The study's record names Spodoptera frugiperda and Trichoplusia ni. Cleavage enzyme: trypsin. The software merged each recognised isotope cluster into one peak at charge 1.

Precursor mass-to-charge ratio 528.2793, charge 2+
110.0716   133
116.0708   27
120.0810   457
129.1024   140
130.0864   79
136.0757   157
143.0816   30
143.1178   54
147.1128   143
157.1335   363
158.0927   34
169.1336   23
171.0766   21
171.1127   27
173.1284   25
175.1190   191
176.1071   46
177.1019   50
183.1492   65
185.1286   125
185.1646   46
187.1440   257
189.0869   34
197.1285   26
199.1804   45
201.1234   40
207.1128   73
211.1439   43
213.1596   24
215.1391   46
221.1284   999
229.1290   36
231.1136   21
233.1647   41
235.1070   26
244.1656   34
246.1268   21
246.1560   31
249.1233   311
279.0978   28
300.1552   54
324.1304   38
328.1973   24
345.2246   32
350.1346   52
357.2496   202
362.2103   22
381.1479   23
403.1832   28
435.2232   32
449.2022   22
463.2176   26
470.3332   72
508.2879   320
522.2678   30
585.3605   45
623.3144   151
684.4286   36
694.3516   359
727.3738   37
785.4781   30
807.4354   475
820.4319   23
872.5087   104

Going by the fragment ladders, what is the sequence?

Taking the precursor at m/z 528.2793 with its charge of 2+, we get a neutral mass of 1054.544 Da.

y ladder, starting at 19.018 for water plus a proton, read from the C-terminus:
y1 175.1190: +156.1012 = R
y2 246.1560: +71.0370 = A
y3 345.2246: +99.0686 = V
y4 508.2879: +163.0633 = Y
y5 623.3144: +115.0265 = D
y6 694.3516: +71.0372 = A
y7 807.4354: +113.0838 = L/I
Going from the last y ion to the whole peptide (MH+): 248.12 = possibly F + T (order not shown)

Take a proton (1.007) as the start and read the b series from the N-terminus:
b2 249.1233: +248.1160 = possibly F + T (order not shown)
b3 362.2103: +113.0870 = L/I

So far the sequence reads (248.1160 Da)LADYVAR, with masses in place of the unread parts. Any L could be I.

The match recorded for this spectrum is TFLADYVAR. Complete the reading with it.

248.1160 Da is TF, whose residues add up to 248.116.
Total: 1054.545 Da calculated, 1054.544 Da from the precursor.

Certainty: 99%
Matched peaks:
m/z 120.0810: immonium F
m/z 136.0757: immonium Y
m/z 143.1178: int. VA-CO
m/z 157.1335: int. LA-CO
m/z 158.0927: y1-NH3
m/z 171.1127: int. VA
m/z 175.1190: y1
m/z 185.1286: int. LA
m/z 221.1284: a2
m/z 229.1290: y2-NH3
m/z 231.1136: b2-H2O
m/z 246.1560: y2
m/z 249.1233: b2
m/z 279.0978: int. DY
m/z 300.1552: int. LAD
m/z 328.1973: y3-NH3
m/z 345.2246: y3
m/z 350.1346: int. ADY
m/z 362.2103: b3
m/z 449.2022: int. ADYV
m/z 463.2176: int. LADY
m/z 508.2879: y4
m/z 623.3144: y5
m/z 694.3516: y6
m/z 807.4354: y7